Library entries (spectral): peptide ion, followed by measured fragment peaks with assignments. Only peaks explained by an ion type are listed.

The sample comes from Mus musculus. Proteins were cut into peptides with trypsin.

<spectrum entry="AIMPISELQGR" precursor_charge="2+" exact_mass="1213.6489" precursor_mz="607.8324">
<mass>101.071 102.056 104.053 157.133 175.119 185.128 342.183 360.200 450.250 473.286 602.321 689.358 802.446 899.493 1030.531</mass>
<intensity>6.0 4.5 15.6 40.3 29.8 41.2 7.2 20.2 41.2 5.4 8.4 61.2 17.3 100.0 14.8</intensity>
<ann>"imm. Q" "imm. E" "imm. M" "a2" "y1" "b2" "int(IMP)" "y3" "y8^2" "y4" "y5" "y6" "y7" "y8" "y9"</ann>
</spectrum>
Conf.: very strong

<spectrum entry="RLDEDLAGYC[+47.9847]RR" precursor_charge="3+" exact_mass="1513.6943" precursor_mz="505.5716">
<mass>101.072 102.055 112.087 129.066 129.113 136.076 157.109 158.091 166.113 175.119 193.097 221.091 241.610 314.192 323.143 385.219 387.171 398.205 465.186 482.213 514.262 528.185 612.262 629.288 645.279 685.273 702.297 714.377 724.365 742.370 773.335 785.411 795.398 813.405 870.432 1005.497 1033.491</mass>
<intensity>3.0 7.3 2.6 1.6 2.4 57.9 2.4 2.0 23.6 44.5 13.9 1.6 12.2 5.7 7.1 7.4 4.5 1.7 6.6 42.8 9.8 3.3 3.3 100.0 10.1 5.5 49.7 4.2 2.4 35.7 18.6 7.0 22.2 9.5 13.5 2.8 2.4</intensity>
<ann>"int(AG-28)" "imm. E" "imm. R-17" "int(AG)" "a1" "imm. Y" "y1-18" "y1-17" "y2^2" "y1" "int(GY-28)" "int(GY)" "y3^2" "y2-17" "y4^2" "b3" "y6^2" "b7-18^2" "y3-17" "y3" "b4" "int(GYC[+47.9847]R)" "b5-17" "b5" "y4" "y5-17" "y5" "a6" "b6-18" "b6" "y6" "a7" "b7-18" "b7" "b8" "a9" "b9"</ann>
</spectrum>
Conf.: strong